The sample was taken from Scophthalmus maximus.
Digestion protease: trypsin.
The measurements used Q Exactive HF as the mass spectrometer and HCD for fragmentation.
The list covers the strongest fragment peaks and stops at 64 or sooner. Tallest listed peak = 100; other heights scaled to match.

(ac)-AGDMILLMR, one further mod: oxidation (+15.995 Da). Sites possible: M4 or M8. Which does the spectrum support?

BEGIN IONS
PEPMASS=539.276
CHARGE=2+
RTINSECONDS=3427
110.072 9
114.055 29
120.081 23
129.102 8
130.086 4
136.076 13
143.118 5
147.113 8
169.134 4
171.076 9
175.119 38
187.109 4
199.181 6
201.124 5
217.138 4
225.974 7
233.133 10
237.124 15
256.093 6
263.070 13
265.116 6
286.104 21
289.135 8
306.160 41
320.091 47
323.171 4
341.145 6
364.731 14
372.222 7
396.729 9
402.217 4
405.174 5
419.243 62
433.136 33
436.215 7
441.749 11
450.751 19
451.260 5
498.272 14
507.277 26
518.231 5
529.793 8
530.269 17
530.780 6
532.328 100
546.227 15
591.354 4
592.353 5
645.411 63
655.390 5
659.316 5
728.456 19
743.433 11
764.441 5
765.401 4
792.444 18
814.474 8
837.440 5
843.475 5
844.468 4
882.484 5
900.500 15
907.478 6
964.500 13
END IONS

The position is M4, as in (ac)-AGDM(ox)ILLMR. On the basis of y(3) at 419.243, y(4) at 532.328 and y(5) at 645.411, the site that fits is M4, not M8.

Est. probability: 99%
Peaks accounted for: 175.12 [y(1)], 306.16 [y(2)], 419.24 [y(3)], 532.33 [y(4)], 645.41 [y(5)], 792.44 [y(6)], 396.73 [y(6)++], 907.48 [y(7)], 964.50 [y(8)], 114.06 [b(1)], 171.08 [b(2)], 286.10 [b(3)], 433.14 [b(4)], 546.23 [b(5)], 659.32 [b(6)], 289.14 [y(2)-NH3], 402.22 [y(3)-NH3], 364.73 [y(6)-CH4SO++], 843.48 [y(7)-CH4SO], 900.50 [y(8)-CH4SO], 518.23 [a(5)], 507.28 [prec-CH4SO++], 530.27 [prec-H2O++], 263.07 [internal-DM(ox)], 320.09 [internal-GDM(ox)]